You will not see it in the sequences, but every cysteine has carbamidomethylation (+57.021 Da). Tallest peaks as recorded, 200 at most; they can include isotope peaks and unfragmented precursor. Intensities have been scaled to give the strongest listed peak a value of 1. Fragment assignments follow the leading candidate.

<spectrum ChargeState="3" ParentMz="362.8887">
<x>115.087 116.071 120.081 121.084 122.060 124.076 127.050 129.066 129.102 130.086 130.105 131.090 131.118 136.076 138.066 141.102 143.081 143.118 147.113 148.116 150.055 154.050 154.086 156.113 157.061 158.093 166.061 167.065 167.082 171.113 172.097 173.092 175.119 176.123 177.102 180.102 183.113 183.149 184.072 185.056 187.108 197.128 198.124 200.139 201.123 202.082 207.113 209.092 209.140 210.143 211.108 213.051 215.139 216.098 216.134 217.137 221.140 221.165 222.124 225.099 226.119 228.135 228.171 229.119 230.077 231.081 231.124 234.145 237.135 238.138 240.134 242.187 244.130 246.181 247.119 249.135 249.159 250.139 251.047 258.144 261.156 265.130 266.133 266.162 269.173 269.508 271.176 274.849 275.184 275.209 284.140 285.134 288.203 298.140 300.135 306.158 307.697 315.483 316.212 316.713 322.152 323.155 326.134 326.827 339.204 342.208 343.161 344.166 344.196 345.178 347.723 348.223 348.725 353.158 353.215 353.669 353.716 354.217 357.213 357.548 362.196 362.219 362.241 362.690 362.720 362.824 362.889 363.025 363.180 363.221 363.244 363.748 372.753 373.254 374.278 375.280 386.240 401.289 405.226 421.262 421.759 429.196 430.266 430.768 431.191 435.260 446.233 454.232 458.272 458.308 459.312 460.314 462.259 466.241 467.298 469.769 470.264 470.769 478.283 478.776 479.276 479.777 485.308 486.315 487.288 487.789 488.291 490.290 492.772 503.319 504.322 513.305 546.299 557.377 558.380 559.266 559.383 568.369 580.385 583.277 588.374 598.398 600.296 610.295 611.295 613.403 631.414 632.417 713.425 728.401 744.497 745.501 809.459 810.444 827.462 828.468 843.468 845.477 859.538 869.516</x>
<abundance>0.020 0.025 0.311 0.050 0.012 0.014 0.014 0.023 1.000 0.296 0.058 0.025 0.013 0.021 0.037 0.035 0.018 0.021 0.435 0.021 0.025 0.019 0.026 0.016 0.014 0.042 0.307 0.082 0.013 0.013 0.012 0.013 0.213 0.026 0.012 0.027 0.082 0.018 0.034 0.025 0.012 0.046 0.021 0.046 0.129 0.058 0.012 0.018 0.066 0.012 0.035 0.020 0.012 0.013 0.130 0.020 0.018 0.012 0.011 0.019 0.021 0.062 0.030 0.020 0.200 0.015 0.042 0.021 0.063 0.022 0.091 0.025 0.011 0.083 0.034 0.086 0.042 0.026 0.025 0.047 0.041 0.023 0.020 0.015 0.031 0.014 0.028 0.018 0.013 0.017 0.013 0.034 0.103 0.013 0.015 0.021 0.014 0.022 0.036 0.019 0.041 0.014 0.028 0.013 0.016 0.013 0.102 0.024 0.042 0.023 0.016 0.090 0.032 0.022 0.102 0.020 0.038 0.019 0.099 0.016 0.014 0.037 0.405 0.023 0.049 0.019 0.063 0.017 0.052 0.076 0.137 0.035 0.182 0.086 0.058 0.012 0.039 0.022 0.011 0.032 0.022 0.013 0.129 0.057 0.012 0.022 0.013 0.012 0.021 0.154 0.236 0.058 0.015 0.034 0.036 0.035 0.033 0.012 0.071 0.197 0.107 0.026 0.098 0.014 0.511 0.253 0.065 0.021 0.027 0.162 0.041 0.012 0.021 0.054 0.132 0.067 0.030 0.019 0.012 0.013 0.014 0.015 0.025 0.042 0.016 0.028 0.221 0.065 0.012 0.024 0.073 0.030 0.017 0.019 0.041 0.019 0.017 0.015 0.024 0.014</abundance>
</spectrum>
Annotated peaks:
147.113  y1 +K
246.181  y2 +V
374.278  y3 +K
503.319  y4 +E
631.414  y5 +K
316.212  y5 2+
744.497  y6 +I
372.753  y6 2+
430.266  y7 2+ +D
487.288  y8 2+ +N
228.135  b2 +LN
343.161  b3 +D
129.102  y1-H2O
130.086  y1-NH3
228.171  y2-H2O
485.308  y4-H2O
613.403  y5-H2O
307.697  y5-NH3 2+
421.262  y7-H2O 2+
478.283  y8-H2O 2+
478.776  y8-NH3 2+
211.108  b2-NH3
326.134  b3-NH3
462.259  b8-NH3 2+
200.139  a2
357.213  parent-NH3 3+
362.889  parent 3+
386.240  internal-KEK
130.105  y1-H2O isotope
131.090  y1-NH3 isotope
148.116  y1 isotope
316.713  y5 2+ isotope
344.166  b3 isotope
357.548  parent-NH3 3+ isotope
363.221  parent 3+ isotope
373.254  y6 2+ isotope
375.280  y3 isotope
430.768  y7 2+ isotope
479.276  y8-NH3 2+ isotope
479.777  y8-NH3 2+ 2nd isotope
486.315  y4-H2O isotope
487.789  y8 2+ isotope
488.291  y8 2+ 2nd isotope
504.322  y4 isotope
632.417  y5 isotope
745.501  y6 isotope
Leading candidate: LNDIKEKVK (confidence 99%)
Mods: none; Calculated monoisotopic mass: 1085.6445 Da; Precursor mass error: -0.2 ppm; Explained intensity: 45%; Cleavages seen: 8 of 8; Source protein: DNA repair protein RAD50 (RAD50, Q92878); Residues: 944-952; Organism: Homo sapiens; Precursor neutral mass: 1085.644 Da; Residues the ladder does not order: none

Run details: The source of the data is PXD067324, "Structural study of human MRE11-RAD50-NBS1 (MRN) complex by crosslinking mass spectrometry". This one is from Homo sapiens. Crosslinking mass spectrometry of purified recombinant human MRE11-RAD50-NBS1 (MRN) complex bound to DNA in the presence of ATM, to support cryo-EM structural models of DNA end sensing. One crosslinked gel sample was injected twice with two stepped collision energy settings. The sample: material: purified recombinant MRN complex with ATM and DNA; strain: Expi293F (expression host); treatment: BS3 crosslinking with 80 bp dsDNA, ATP and ATM; extract: in-gel trypsin digest. The digest was prepared with trypsin. The data come from Orbitrap Exploris 480. Where isotope peaks gave a fragment's charge, it was converted to its singly charged m/z.